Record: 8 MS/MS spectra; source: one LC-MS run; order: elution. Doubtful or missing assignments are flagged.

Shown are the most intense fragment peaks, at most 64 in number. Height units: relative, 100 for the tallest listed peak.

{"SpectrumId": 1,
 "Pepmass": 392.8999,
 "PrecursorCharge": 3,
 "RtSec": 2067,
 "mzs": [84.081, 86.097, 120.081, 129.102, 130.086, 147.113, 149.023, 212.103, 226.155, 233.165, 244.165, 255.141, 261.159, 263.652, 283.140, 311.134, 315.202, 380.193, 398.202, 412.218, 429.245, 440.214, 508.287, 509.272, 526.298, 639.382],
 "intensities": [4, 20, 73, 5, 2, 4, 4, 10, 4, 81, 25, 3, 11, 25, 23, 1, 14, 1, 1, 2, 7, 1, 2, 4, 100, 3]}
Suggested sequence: KIIMGLDKMK (about even, 60%)
Ions assigned: 147.11 y1+, 129.10 y1-H2O+, 130.09 y1-NH3+, 526.30 b5-NH3+, 263.65 b5-NH3++, 639.38 b6-NH3+, 84.08 Imm-K-NH3, 86.10 Imm-L/I

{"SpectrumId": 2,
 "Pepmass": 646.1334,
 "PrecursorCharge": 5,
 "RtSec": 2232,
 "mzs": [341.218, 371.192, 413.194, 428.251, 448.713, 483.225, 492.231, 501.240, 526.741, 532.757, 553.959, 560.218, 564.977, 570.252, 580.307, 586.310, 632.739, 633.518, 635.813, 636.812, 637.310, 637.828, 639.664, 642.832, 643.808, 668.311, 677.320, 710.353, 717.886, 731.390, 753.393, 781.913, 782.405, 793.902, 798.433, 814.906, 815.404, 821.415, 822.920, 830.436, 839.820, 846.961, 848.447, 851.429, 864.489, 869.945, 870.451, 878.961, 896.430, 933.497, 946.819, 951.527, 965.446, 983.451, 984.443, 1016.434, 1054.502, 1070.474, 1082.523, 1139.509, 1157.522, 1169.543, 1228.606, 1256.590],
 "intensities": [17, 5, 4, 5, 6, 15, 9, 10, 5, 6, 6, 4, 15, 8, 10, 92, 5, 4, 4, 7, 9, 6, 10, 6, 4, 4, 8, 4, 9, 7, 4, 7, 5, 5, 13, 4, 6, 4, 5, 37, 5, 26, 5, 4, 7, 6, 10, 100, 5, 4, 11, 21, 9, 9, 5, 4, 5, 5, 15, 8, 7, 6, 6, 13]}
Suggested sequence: TLSSPSNRPSGEASVPPTSAVGRM[Oxidation]YPPRSPK (about even, 60%)
Ions assigned: 731.39 y13++, 781.91 y14++, 830.44 y15++, 553.96 y15+++, 878.96 y16++, 586.31 y16+++, 946.82 y27+++, 798.43 y15-CH4SO++, 846.96 y16-CH4SO++, 870.45 y16-NH3++, 371.19 b4-H2O+, 677.32 b14-H2O++
Further peaks fit a co-eluting peptide: REATLPPVSPPK (2+, m/z 646.37): 341.22 y3+, 428.25 y4+, 864.49 b8+, 951.53 b9+

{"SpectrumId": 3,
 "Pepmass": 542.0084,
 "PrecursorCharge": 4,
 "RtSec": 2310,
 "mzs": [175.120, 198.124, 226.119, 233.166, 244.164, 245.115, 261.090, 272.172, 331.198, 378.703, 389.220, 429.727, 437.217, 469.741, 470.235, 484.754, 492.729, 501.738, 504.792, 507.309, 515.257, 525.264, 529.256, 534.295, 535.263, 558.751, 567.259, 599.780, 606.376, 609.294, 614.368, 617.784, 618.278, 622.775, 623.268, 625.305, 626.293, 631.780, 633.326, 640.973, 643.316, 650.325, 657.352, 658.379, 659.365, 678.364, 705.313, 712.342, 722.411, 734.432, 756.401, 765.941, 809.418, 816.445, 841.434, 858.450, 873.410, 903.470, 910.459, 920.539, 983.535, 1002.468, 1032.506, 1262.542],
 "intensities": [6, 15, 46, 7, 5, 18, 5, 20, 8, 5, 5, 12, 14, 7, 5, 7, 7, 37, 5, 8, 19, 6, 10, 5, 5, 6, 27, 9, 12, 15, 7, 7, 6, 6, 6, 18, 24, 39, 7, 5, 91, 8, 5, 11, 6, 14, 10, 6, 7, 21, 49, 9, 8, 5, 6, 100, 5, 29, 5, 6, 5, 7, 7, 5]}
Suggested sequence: RKPM[Oxidation]SQEEMEFIQRGGPE (highly likely, 90%)
Modified residues: oxidation on M4
Ions assigned: 245.12 y2+, 515.26 y5+, 643.32 y6+, 756.40 y7+, 378.70 y7++, 903.47 y8+, 1032.51 y9+, 437.22 b7++, 1002.47 b8+, 501.74 b8++, 567.26 b9++, 1262.54 b10+, 631.78 b10++, 705.31 b11++, 640.97 b16+++, 625.31 y6-H2O+, 626.29 y6-NH3+, 492.73 b8-H2O++, 622.78 b10-H2O++, 623.27 b10-NH3++, 261.09 int EM, 389.22 int FIQ

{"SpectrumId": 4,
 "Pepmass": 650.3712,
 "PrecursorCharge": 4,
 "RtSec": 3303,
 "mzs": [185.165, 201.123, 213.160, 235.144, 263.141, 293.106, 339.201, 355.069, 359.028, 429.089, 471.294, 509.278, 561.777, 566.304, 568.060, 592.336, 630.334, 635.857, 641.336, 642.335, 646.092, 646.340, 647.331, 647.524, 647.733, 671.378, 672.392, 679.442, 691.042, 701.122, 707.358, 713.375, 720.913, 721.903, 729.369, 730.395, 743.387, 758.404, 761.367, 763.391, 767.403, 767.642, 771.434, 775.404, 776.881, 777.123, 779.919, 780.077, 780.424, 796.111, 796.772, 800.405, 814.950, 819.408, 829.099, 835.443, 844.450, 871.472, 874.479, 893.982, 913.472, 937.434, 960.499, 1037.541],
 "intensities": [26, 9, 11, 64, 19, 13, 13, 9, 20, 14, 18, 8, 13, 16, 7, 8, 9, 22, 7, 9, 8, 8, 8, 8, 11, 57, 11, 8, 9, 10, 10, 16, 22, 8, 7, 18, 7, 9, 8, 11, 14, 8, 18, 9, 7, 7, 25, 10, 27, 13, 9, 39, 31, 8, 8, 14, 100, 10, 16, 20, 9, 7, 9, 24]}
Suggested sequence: VIKPLQYQSTVASGTVARVEPNIK (highly likely, 90%)
Modified residues: none
From protein: Nucleolar GTP-binding protein 2 (Gnl2, Q99LH1)
Ions assigned: 471.29 y4+, 592.34 y11++, 635.86 y12++, 671.38 y13++, 720.91 y14++, 771.43 y15++, 814.95 y16++, 960.50 y18++, 796.11 y22+++, 213.16 b2+, 679.44 b6+, 780.42 b22+++, 185.17 a2+, 339.20 int PLQ

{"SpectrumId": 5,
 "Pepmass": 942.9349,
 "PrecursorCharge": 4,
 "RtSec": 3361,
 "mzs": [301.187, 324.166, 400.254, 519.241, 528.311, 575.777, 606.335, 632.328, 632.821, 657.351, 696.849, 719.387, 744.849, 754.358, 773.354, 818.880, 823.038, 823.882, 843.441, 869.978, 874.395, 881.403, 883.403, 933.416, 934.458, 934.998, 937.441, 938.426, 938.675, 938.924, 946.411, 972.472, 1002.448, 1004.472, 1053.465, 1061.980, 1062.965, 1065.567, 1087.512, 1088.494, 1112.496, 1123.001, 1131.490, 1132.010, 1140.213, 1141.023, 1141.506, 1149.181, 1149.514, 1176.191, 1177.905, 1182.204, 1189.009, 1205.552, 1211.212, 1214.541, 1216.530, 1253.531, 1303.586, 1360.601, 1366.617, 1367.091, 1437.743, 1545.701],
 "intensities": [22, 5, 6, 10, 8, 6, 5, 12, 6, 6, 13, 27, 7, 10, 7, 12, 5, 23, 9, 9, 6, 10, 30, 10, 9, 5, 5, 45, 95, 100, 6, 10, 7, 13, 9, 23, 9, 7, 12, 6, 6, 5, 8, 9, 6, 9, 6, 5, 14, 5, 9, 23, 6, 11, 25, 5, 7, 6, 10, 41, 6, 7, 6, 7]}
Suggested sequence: HSVSNGPRSDLIEDEELEDTGKGSEDEWEQVGPK (almost certain, 99%)
Modified residues: none
From protein: Ubiquitin carboxyl-terminal hydrolase 10 (Usp10, P52479)
Ions assigned: 301.19 y3+, 400.25 y4+, 528.31 y5+, 657.35 y6+, 843.44 y7+, 972.47 y8+, 1087.51 y9+, 1216.53 y10+, 1303.59 y11+, 1360.60 y12+, 744.85 y13++, 1545.70 y14+, 773.35 y14++, 823.88 y15++, 881.40 y16++, 1002.45 y18++, 1131.49 y20++, 1189.01 y21++, 1253.53 y22++, 1366.62 y24++, 1149.18 y31+++, 1182.20 y32+++, 1211.21 y33+++, 324.17 b3+, 519.24 b10++, 575.78 b11++, 632.33 b12++, 696.85 b13++, 754.36 b14++, 818.88 b15++, 883.40 b16++, 1004.47 b18++, 1061.98 b19++, 1112.50 b20++, 1141.02 b21++, 1123.00 y20-NH3++, 874.40 b16-H2O++, 1053.47 b19-NH3++, 1132.01 b21-H2O++, 938.43 precursor-H2O++++, 938.68 precursor-NH3++++, 938.92 precursor-NH3++++ M+1, 1149.51 y31+++ M+1

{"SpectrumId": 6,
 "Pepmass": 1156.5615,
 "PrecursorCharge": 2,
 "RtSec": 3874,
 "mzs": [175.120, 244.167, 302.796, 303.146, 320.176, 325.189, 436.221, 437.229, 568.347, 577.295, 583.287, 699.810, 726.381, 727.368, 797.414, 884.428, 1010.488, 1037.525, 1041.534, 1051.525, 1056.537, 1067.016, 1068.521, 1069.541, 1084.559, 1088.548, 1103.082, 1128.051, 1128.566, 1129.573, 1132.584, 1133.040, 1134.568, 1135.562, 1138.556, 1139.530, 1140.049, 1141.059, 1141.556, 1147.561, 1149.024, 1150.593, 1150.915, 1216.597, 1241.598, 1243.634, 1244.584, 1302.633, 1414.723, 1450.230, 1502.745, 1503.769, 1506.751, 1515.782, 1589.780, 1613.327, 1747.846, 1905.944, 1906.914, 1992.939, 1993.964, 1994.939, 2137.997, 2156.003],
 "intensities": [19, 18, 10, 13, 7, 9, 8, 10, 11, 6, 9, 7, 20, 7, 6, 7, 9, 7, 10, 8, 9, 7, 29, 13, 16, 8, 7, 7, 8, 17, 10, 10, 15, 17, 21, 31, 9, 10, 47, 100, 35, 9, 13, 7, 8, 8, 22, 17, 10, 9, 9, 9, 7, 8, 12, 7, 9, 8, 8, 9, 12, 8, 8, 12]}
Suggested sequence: YRSASSASSLFSPSSTLFSSSR (almost certain, 99%)
Modified residues: none
From protein: Pumilio homolog 1 (Pum1, Q80U78)
Ions assigned: 175.12 y1+, 436.22 y4+, 583.29 y5+, 797.41 y7+, 1068.52 y10+, 1302.63 y12+, 1502.75 y14+, 1589.78 y15+, 1747.85 y17+, 1905.94 y19+, 1992.94 y20+, 320.18 b2+, 1010.49 b10+, 1244.58 b12+, 2138.00 b21+, 1051.53 y10-NH3+, 1138.56 y11-NH3+, 303.15 b2-NH3+, 1139.53 b11-H2O+, 1216.60 a12+, 1147.56 precursor-H2O++

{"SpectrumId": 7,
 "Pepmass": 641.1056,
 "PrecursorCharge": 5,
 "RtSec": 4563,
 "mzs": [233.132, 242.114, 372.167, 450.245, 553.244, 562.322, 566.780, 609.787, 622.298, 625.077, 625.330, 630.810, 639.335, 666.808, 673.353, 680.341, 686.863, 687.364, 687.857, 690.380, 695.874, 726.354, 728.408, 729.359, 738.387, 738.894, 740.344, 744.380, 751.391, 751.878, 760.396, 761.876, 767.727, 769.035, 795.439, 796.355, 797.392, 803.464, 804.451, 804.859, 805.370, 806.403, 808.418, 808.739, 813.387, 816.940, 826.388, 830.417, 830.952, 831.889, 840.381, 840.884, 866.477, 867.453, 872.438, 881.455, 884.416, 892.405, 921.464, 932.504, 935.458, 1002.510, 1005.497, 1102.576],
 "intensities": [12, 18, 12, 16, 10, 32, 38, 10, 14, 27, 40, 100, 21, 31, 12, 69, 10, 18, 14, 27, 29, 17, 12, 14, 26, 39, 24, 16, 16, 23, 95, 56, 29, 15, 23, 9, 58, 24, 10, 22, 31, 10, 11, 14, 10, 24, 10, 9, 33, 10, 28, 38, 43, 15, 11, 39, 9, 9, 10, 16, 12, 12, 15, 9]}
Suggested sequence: SFHTFSFGGHLNFEAYVQYREYAGFAR (highly likely, 90%)
Modified residues: none
From protein: A-kinase anchoring protein 17A (Akap17a, A0AAA9WW07)
Ions assigned: 450.25 y4+, 813.39 y7+, 566.78 y9++, 630.81 y10++, 680.34 y11++, 761.88 y12++, 797.39 y13++, 372.17 b3+, 553.24 b10++, 609.79 b11++, 666.81 b12++, 740.34 b13++, 804.86 b14++, 840.38 b15++, 796.36 y7-NH3+, 622.30 y10-NH3++, 840.88 b15++ M+1

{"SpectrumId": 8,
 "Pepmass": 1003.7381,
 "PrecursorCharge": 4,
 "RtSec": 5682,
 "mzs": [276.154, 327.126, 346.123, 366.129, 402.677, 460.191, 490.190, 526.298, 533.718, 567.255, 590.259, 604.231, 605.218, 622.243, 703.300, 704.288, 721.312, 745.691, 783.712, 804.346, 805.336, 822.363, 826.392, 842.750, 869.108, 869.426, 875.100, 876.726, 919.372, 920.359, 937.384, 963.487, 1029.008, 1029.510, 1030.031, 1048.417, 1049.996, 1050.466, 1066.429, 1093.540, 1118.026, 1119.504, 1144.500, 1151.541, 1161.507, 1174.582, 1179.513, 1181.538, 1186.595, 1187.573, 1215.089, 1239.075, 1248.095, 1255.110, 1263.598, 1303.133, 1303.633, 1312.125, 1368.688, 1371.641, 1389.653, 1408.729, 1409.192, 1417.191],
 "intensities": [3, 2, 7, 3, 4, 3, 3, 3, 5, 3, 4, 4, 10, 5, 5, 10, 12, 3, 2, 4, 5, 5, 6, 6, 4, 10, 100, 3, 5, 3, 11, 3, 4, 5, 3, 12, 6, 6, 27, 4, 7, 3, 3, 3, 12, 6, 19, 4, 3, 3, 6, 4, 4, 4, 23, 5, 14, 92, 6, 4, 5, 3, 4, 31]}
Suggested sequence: QQSYDVTDELPLPPGWEMTFTATGQRYFLNHIEK (highly likely, 90%)
Modified residues: none
From protein: WW domain-containing transcription regulator protein 1 (Wwtr1, Q9EPK5)
Ions assigned: 276.15 y2+, 526.30 y4+, 963.49 y16++, 1029.01 y17++, 1093.54 y18++, 1186.60 y19++, 1215.09 y20++, 1263.60 y21++, 842.75 y21+++, 1312.13 y22++, 875.10 y22+++, 1368.69 y23++, 1417.19 y24++, 622.24 b5+, 721.31 b6+, 822.36 b7+, 937.38 b8+, 1066.43 b9+, 1179.51 b10+, 1389.65 b12+, 1255.11 y21-NH3++, 1303.13 y22-H2O++, 1303.63 y22-NH3++, 327.13 b3-NH3+, 490.19 b4-NH3+, 604.23 b5-H2O+, 605.22 b5-NH3+, 703.30 b6-H2O+, 704.29 b6-NH3+, 804.35 b7-H2O+, 805.34 b7-NH3+, 919.37 b8-H2O+, 920.36 b8-NH3+, 1048.42 b9-H2O+, 1161.51 b10-H2O+, 1371.64 b12-H2O+, 346.12 int TDE, 366.13 int SYD, 567.26 int PPGWE, 1029.51 y17++ M+1

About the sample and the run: The sample was taken from Mus musculus. The sample: strain: NRAS-mutated mouse melanoma cells; material: cultured melanoma cells; medium: HAM F-12 with 10% fetal bovine serum; extract: anti-ARAF immunoprecipitation, on-bead tryptic digest. The proteins had been digested by trypsin. Spectra were acquired by HCD fragmentation; the instrument was Q Exactive HF-X.